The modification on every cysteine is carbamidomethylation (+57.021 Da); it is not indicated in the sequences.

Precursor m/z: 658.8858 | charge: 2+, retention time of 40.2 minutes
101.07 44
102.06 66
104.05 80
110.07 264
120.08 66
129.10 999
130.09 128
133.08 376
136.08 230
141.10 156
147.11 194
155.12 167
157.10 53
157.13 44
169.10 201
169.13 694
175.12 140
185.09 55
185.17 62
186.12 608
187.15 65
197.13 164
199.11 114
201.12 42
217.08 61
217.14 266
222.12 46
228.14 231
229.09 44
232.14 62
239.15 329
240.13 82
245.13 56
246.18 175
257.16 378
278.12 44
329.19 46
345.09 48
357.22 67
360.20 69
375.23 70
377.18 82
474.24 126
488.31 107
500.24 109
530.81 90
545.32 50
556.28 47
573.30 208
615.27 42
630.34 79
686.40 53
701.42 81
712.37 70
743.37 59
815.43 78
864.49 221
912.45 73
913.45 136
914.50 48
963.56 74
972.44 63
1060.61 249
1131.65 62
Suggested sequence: GKAPVYNVIEVK 0.99
Calculated mass: 1315.7500 Da
Mass error: +5.4 ppm
Share of listed intensity explained: 52%
Precursor neutral mass: 1315.757 Da
Order taken from the database: G1-K2, N7-V8
Assignments:
  102.06 immonium E
  129.10 y1-18
  130.09 y1-17
  136.08 immonium Y
  147.11 y1
  169.10 b2-17
  186.12 b2
  239.15 b3-18
  240.13 b3-17
  246.18 y2
  257.16 b3
  357.22 y3-18
  375.23 y3
  377.18 int(VYN)
  474.24 int(PVYN)
  488.31 y4
  530.81 y9^2+
  573.30 int(PVYNV)
  701.42 y6
  864.49 y7
  963.56 y8
  1060.61 y9
  1131.65 y10

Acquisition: Organisms in this study: Candidatus Kuenenia stuttgartensis and Candidatus Brocadia sapporoensis. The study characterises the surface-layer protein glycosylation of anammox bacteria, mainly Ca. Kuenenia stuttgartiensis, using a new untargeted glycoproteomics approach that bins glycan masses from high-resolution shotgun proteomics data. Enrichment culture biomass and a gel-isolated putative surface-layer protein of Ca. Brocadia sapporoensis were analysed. The sample: material: enrichment culture biomass. Peptides were produced with trypsin as the protease. Instrument = Q Exactive; fragmentation = HCD.